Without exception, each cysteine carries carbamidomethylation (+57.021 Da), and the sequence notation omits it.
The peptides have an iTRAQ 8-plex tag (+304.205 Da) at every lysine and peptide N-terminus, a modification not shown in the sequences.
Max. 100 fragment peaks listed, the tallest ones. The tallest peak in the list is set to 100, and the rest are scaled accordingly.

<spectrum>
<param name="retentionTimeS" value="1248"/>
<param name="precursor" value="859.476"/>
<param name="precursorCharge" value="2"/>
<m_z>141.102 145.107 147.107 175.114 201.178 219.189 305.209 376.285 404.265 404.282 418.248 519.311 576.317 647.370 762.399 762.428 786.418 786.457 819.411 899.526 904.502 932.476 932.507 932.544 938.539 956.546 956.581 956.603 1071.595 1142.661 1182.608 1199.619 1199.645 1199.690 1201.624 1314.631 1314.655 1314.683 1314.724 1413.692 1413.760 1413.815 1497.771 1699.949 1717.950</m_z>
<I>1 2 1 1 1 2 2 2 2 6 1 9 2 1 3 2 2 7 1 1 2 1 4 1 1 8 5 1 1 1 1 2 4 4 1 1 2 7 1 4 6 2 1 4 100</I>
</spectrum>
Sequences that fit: {"VDQN(+0.98)GLPLGTSVGR": "almost certain, 99%"}
Theoretical neutral mass: 1716.9313 Da; Intensity explained: 72%; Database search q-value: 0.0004
Annotation: 376.29 = a1, 404.28 = b1, 418.25 = y4, 519.31 = b2, 576.32 = y6, 647.37 = b3, 762.40 = b4, 786.46 = y8, 819.41 = b5, 899.53 = y9, 932.51 = b6, 938.54 = y10-H2O, 956.55 = y10, 1071.60 = y11, 1142.66 = b8, 1182.61 = b9-NH3, 1199.65 = b9, 1314.66 = y13, 1717.95 = precursor

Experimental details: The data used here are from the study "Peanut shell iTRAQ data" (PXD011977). The biological source of the sample is Arachis hypogaea. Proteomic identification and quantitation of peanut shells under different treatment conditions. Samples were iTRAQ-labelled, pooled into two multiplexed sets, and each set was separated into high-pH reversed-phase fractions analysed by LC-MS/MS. Digestion of the proteins employed trypsin. What were the spectra measured on? TripleTOF 5600.